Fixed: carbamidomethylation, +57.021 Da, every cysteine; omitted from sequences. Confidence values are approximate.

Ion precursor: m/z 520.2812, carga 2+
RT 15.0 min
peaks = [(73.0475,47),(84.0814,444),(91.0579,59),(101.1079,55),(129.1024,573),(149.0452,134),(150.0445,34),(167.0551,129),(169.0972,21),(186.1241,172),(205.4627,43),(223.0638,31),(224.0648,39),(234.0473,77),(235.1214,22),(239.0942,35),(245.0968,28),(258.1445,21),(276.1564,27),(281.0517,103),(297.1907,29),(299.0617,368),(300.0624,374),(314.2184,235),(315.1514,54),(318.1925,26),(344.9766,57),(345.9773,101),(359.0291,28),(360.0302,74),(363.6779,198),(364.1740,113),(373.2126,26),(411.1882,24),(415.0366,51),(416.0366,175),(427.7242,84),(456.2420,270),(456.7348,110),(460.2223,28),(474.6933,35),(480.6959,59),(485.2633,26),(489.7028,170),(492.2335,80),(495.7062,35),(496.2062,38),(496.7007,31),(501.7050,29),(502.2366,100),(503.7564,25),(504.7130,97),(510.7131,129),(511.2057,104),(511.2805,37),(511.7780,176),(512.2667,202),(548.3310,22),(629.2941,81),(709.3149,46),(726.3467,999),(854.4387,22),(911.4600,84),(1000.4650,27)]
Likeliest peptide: KGKPNPDQR - more likely than not
Peak identities:
629.2941  y(5)
315.1514  y(5) 2+
726.3467  y(6)
363.6779  y(6) 2+
854.4387  y(7)
427.7242  y(7) 2+
911.4600  y(8)
456.2420  y(8) 2+
186.1241  b(2)
314.2184  b(3)
709.3149  y(6)-NH3
169.0972  b(2)-NH3
297.1907  b(3)-NH3
101.1079  a(1)
511.2805  p-H2O 2+
84.0814  imm K-NH3

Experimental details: In terms of species, the sample is from Homo sapiens. Sample conditions: material: cells; extract: anti-Flag immunoprecipitation. The proteins had been digested by trypsin. Measured on Q Exactive HF (HCD).